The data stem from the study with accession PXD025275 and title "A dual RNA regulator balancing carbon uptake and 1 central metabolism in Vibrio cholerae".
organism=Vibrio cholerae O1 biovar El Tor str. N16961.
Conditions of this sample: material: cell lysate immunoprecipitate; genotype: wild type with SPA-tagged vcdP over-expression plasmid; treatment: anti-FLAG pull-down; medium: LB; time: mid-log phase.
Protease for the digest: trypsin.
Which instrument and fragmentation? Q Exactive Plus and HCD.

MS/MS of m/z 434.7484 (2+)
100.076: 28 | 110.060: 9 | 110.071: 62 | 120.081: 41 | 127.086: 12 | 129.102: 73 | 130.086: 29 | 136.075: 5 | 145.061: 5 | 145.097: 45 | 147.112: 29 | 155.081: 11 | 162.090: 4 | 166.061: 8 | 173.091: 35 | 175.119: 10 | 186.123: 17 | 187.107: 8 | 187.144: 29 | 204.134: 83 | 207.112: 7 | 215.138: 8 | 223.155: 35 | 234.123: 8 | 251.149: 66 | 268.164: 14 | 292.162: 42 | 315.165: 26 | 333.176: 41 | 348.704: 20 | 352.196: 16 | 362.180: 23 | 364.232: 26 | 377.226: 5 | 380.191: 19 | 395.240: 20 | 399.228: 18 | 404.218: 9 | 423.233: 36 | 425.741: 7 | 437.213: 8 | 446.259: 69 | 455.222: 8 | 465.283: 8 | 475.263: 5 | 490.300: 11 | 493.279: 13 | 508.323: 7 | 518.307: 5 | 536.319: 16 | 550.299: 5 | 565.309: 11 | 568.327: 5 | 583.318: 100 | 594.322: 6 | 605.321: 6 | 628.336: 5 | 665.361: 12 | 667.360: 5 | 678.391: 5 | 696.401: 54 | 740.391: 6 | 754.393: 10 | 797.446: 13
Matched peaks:
y1+ +K: 147.112
y2+ +G: 204.134
y3+ +E: 333.176
y4+ +I: 446.259
y5+ +H: 583.318
y5++: 292.162
y6+ +L: 696.401
y6++: 348.704
y7+ +T: 797.446
y7++: 399.228
b2+ +AT: 173.091
b4+ +LH: 423.233
b5+ +I: 536.319
b6+ +E: 665.361
y1-H2O+: 129.102
y1-NH3+: 130.086
y2-H2O+: 186.123
y2-NH3+: 187.107
y3-H2O+: 315.165
y5-H2O+: 565.309
y6-H2O+: 678.391
b2-H2O+: 155.081
b3-H2O+: 268.164
b5-H2O+: 518.307
a2+: 145.097
a4+: 395.240
a5+: 508.323
parent-H2O++: 425.741
internal TL-CO: 187.144
internal TL: 215.138
internal LH-CO: 223.155
internal LH: 251.149
internal TLH: 352.196
internal HIE-H2O: 362.180
internal LHI: 364.232
internal HIE: 380.191
internal HIEG: 437.213
internal TLHI: 465.283
internal LHIE: 493.279
immonium H: 110.071
Peptide matches:
1. ATLHIEGK: secure
PTMs: none; Calculated monoisotopic mass: 867.4814 Da; Matched intensity: 84%; Bond coverage: 7 of 7; Protein match: Citrate synthase (VC_2092, Q9KQA8); Position in protein: 8-15; Organism: Vibrio cholerae; Precursor neutral mass: 867.482 Da; Order not fixed by the main ion series: none